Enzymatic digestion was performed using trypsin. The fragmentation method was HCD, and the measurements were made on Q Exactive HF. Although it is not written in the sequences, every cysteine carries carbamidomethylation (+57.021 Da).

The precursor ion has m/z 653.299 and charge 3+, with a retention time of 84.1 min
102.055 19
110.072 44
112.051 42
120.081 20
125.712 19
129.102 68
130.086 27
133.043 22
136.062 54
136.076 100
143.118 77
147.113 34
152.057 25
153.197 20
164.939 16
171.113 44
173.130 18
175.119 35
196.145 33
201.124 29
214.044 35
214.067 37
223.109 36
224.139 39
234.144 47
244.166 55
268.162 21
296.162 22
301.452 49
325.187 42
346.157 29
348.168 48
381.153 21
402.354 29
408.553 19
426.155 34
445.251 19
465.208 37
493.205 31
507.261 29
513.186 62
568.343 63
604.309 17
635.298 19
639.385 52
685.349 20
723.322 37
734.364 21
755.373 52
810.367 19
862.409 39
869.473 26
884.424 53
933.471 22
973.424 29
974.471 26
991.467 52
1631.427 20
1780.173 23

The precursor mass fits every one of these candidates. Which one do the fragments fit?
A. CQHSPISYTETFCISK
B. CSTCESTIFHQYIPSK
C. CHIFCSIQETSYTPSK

A
Ion types: b and y; matched: 10 for A, 2 for B and 2 for C.

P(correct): 99%
Fragment matches: imm(E) at 102.055, imm(H) at 110.072, imm(F) at 120.081, y1-H2O at 129.102, y1-NH3 at 130.086, a1 at 133.043, imm(Y) at 136.076, y1 at 147.113, y2 at 234.144, b3 at 426.155, y4 at 507.261, b4 at 513.186, b6 at 723.322, y6 at 755.373, b7 at 810.367, y7 at 884.424, b8 at 973.424